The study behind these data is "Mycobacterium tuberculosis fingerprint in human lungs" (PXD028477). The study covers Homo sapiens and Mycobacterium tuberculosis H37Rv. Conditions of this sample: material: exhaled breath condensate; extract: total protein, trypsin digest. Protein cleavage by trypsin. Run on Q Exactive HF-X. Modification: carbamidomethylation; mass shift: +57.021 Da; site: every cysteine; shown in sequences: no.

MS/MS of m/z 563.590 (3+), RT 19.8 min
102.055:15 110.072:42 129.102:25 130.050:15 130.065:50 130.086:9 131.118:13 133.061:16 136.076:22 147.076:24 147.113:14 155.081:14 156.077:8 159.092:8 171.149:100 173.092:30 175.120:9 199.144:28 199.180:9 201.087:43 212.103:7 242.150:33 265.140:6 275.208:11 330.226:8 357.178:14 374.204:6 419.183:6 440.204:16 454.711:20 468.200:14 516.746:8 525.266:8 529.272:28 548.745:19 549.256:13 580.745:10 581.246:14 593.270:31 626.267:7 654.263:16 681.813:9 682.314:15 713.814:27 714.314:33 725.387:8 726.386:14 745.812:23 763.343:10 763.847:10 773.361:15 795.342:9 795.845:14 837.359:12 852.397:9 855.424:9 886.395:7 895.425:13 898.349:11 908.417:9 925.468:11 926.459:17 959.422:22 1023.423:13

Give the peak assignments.
102.055 E immonium | 110.072 H immonium | 159.092 W immonium | 171.149 a2 | 175.120 y1 | 199.144 b2 | 419.183 y7^2 | 468.200 int(GSWH) | 529.272 b5 | 548.745 b10^2 | 580.745 y10^2 | 581.246 y10^2+i | 593.270 y5 | 713.814 y13-CH4SO^2 | 714.314 b13^2 | 745.812 y13^2 | 763.343 y14-CH4SO^2 | 763.847 y14-CH4SO^2+i | 773.361 y7-CH4SO | 795.342 y14^2 | 795.845 y14^2+i | 837.359 y7 | 852.397 b8 | 959.422 y9-CH4SO | 1023.423 y9

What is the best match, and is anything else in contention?
VVGSWHGEPM(+15.99)PM(+15.99)SSR - confident, 99%

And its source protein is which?
Alkyl hydroperoxide reductase Rv2159c (Rv2159c, O06218, Mycobacterium tuberculosis), residues 248 to 262.

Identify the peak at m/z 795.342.
The ion observed at m/z 795.342 is y14^2. It represents the last 14 residues (VGSWHGEPMPMSSR), charge 2+.

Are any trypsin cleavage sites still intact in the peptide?
None present.